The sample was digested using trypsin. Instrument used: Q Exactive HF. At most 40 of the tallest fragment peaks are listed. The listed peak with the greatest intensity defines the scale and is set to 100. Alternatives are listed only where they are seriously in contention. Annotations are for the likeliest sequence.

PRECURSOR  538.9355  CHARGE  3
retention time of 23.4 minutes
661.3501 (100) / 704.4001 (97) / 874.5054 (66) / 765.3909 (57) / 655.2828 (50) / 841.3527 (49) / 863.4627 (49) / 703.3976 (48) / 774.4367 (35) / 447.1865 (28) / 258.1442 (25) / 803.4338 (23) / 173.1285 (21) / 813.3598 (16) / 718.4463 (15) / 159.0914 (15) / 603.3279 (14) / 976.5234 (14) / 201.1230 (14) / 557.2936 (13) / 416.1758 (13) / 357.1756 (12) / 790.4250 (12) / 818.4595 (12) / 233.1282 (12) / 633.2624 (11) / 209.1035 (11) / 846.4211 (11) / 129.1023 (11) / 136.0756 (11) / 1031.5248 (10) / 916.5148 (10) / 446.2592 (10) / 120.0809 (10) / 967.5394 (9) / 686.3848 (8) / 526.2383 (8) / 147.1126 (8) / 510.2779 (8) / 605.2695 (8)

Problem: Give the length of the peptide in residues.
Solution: Its length is 14 residues.

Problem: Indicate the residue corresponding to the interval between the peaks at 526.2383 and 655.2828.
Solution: A residue mass of 129.0426, that of glutamate (E), matches the observed gap of 129.0445.

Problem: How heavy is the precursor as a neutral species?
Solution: 1613.785 Da, from (m/z − 1.00728) × 3.

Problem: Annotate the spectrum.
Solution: 147.1126 y1 +K | 446.2592 y4 +EAV | 661.3501 y6 +SQ | 774.4367 y7 +L | 209.1035 b2 +AH | 526.2383 b5 +PYG | 655.2828 b6 +E | 841.3527 b7 +W | 129.1023 y1-H2O | 557.2936 y5-NH3 | 416.1758 internal SQEA | 447.1865 internal PYGE | 633.2624 internal PYGEW | 136.0756 immonium Y | 159.0914 immonium W

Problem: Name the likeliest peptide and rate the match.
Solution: {"AHPYGEWLSQEAVK": 0.99}

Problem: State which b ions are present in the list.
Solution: b2, b5, b6 and b7.

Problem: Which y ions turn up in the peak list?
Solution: y1, y4, y6 and y7.